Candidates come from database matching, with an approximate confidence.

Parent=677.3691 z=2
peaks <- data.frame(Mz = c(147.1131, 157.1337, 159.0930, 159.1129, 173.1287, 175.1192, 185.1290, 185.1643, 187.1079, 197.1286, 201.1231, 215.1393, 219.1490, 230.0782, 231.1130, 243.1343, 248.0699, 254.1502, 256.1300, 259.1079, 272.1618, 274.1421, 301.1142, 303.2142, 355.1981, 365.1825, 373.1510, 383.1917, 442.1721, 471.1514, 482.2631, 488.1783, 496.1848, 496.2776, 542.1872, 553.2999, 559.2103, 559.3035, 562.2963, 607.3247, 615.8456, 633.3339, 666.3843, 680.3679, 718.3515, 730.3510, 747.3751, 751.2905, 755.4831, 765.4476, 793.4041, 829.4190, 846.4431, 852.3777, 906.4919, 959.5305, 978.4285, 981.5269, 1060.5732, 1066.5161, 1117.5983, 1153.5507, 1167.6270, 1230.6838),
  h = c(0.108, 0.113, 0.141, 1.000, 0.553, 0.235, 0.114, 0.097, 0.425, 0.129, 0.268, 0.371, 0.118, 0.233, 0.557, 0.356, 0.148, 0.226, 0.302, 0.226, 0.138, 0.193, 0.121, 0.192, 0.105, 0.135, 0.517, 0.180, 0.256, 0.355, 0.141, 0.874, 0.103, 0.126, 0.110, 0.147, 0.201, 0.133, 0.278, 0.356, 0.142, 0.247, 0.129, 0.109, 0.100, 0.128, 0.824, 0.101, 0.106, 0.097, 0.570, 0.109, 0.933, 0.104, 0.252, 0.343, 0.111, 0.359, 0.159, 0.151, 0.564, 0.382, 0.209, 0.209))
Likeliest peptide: SVSVSEVLATFSK
Chance of being right: 0.99
Modifications: none; Calculated mass: 1352.7187 Da; Mass error: +3.6 ppm; Share of listed intensity explained: 19%; Order not fixed by the main ion series: S1-V2, S5-E6, T10-S12
Fragment assignments: 159.1129 a2 | 187.1079 b2 | 981.5269 y9 | 256.1300 b3-H2O | 1167.6270 y11 | 274.1421 b3 | 553.2999 y5 | 482.2631 y4 | 666.3843 y6 | 147.1131 y1 | 355.1981 b4-H2O | 765.4476 y7

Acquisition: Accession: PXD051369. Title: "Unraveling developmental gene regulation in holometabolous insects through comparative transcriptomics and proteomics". The specimen is from Bombyx mori. Protease for the digest: trypsin. Fragmentation by HCD; spectra measured on Orbitrap Exploris 480.